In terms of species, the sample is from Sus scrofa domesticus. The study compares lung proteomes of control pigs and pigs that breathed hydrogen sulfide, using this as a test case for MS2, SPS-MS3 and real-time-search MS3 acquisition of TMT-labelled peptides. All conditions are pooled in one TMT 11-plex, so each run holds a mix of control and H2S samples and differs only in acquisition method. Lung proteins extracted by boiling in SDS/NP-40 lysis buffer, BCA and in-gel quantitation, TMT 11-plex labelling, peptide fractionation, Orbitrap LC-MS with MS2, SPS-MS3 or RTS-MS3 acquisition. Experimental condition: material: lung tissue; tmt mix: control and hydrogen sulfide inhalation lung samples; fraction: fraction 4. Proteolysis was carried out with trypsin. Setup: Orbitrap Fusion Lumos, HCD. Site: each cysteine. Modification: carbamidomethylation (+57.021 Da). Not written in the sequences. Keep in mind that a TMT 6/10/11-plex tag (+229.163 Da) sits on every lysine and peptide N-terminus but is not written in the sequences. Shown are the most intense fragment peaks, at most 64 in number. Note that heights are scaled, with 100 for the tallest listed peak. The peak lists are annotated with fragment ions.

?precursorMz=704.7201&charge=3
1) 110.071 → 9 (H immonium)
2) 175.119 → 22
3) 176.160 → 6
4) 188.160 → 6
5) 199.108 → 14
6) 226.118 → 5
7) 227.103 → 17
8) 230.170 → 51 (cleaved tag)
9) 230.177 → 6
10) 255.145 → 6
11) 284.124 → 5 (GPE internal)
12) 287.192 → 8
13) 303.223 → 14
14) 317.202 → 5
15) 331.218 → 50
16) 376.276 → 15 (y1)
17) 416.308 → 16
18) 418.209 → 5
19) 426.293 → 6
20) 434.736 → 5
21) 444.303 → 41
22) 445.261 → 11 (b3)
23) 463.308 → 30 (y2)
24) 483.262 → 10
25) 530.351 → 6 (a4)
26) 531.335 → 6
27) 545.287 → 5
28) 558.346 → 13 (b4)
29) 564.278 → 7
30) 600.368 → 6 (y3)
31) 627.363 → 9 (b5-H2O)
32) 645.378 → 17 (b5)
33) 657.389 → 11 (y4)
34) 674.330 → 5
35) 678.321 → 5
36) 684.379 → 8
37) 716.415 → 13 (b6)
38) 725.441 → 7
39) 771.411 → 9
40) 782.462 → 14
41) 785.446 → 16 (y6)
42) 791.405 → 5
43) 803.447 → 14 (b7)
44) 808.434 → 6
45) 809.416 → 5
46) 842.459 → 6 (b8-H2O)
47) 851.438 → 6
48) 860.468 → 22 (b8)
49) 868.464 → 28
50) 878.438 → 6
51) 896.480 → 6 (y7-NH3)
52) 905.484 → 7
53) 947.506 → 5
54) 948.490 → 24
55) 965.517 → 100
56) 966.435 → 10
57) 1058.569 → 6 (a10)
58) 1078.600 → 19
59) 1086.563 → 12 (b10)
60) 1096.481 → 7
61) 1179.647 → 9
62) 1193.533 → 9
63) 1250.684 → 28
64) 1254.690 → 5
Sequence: AGSISASGPELQGAGHSK
Chance of being right: 0.99
Chemical formula: C84[13C]8H152N24[15N]2O30
Calculated mass: 2111.1377 Da
Precursor mass error: +0.4 ppm
Share of listed intensity explained: 32%
Bond coverage: 12 of 17
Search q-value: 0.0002
Neutral mass: 2111.138 Da
Stretches of unproven order: A1-S3, P9-E10, L11-Q12, G13-A14
Probably co-isolated: TLPPSGPQNLR/2 at m/z 704.91, with y1 175.119, b2 444.303, y6 684.379, b5 725.441, y7 771.411, b6 782.462, y8 868.464, y9 965.517, y10 1078.600